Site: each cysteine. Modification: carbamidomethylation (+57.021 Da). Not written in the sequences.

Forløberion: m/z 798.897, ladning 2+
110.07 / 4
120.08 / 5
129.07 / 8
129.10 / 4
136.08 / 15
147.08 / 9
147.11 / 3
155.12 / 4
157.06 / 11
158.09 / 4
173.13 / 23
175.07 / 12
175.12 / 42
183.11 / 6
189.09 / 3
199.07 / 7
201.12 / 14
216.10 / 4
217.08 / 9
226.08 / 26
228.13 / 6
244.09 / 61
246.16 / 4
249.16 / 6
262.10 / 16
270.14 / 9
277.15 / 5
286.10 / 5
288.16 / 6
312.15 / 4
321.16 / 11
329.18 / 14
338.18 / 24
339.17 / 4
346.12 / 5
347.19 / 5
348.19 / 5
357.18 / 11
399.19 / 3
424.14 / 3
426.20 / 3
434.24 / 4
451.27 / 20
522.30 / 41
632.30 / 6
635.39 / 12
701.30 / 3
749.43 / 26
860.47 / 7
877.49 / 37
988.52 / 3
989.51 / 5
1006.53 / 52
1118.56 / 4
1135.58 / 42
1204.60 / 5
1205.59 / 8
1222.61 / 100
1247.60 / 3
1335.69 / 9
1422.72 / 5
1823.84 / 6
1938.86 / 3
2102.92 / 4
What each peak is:
175.12: y1
338.18: y2
451.27: y3
522.30: y4
635.39: y5
749.43: y6
877.49: y7
1006.53: y8
1135.58: y9
1222.61: y10
1335.69: y11
1422.72: y12
175.07: b2
262.10: b3
158.09: y1-NH3
321.16: y2-NH3
434.24: y3-NH3
860.47: y7-NH3
988.52: y8-H2O
989.51: y8-NH3
1118.56: y9-NH3
1204.60: y10-H2O
1205.59: y10-NH3
157.06: b2-H2O
244.09: b3-H2O
357.18: b4-H2O
147.08: a2
173.13: int(SL-CO)
183.11: int(SL-H2O)
189.09: int(SE-CO)
199.07: int(SE-H2O)
201.12: int(SL)
217.08: int(SE)
228.13: int(NI)
249.16: int(LY-CO)
270.14: int(SSL-H2O)
277.15: int(LY)
288.16: int(SSL)
346.12: int(SEE)
348.19: int(ALY)
136.08: imm Y
Peptide call: SSSLSEEQNIALYR
ID confidence: 99%
PTMs: none
Elemental formula: C67H109N19O26
Monoisotopic mass: 1595.7791 Da
Explained intensity: 85%
Backbone bonds with an ion: 12 of 13
Protein match: Uncharacterized protein LOC118270264 (LOC118270264, A0A9R0D6B1)
Organism: Spodoptera frugiperda
Order not fixed by the main ion series: none

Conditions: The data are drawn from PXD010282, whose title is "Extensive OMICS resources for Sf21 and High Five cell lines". The study covers Spodoptera frugiperda and Trichoplusia ni. Recorded for this sample: strain: Sf21; material: cells; extract: tryptic peptides, high pH reversed-phase prefractionated; method: MaxQuant Andromeda peak list, HCD FTMS. The digesting enzyme was trypsin. The software merged each recognised isotope cluster into one peak at charge 1.